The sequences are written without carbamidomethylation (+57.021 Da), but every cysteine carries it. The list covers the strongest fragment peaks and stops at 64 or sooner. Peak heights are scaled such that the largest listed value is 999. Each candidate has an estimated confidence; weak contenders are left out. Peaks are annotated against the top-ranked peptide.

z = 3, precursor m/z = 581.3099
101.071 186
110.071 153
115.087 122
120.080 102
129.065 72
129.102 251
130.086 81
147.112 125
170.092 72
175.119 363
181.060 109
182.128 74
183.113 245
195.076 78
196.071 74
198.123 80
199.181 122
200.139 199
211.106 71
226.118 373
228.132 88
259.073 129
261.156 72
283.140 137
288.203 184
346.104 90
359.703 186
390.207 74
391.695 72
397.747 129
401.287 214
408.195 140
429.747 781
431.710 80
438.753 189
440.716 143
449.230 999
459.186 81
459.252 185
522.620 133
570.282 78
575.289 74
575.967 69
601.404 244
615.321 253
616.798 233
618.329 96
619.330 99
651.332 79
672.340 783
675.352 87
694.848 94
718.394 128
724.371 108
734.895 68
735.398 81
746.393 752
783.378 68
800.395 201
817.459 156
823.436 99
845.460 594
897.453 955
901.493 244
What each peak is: 175.119 [y1 +R], 390.207 [y4 +AGS], 615.321 [y6 +PQ], 672.340 [y7 +G], 800.395 [y8 +Q], 897.453 [y9 +P], 449.230 [y9^2], 619.330 [y13^2], 408.195 [b5], 618.329 [b7 +PI], 675.352 [b8 +G], 746.393 [b9 +A], 845.460 [b10 +V], 783.378 [y8-NH3], 391.695 [y8-H2O^2], 440.716 [y9-NH3^2], 718.394 [a9], 129.065 [int GA], 198.123 [int PQ-CO], 226.118 [int PQ], 228.132 [int GAV], 283.140 [int PQG], 101.071 [imm(Q)], 110.071 [imm(H)]
Proposed peptides:
- GGVHGPIGAVPQGPQAGSR - 99%
Theoretical neutral mass: 1740.9020 Da; Precursor error: +3.4 ppm; Bond coverage: 11 of 18; Residues whose order the peaks leave open: G1-G5, P14-Q15, A16-S18

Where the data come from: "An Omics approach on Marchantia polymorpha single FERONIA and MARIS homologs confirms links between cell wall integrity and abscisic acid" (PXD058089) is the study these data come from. The sample derives from Marchantia polymorpha. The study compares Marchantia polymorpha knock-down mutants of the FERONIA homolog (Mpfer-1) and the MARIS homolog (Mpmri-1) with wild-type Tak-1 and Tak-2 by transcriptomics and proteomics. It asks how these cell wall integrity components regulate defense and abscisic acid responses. Experimental condition: run type: fraction series; material: thallus with rhizoids; pooled conditions: Tak-1, Tak-2, Mpfer-1, Mpmri-1; extract: strong cation exchange fractionation; fraction: SCX fraction 8. Proteolysis: trypsin. The instrument in this experiment was Q Exactive Plus; ions were fragmented by HCD.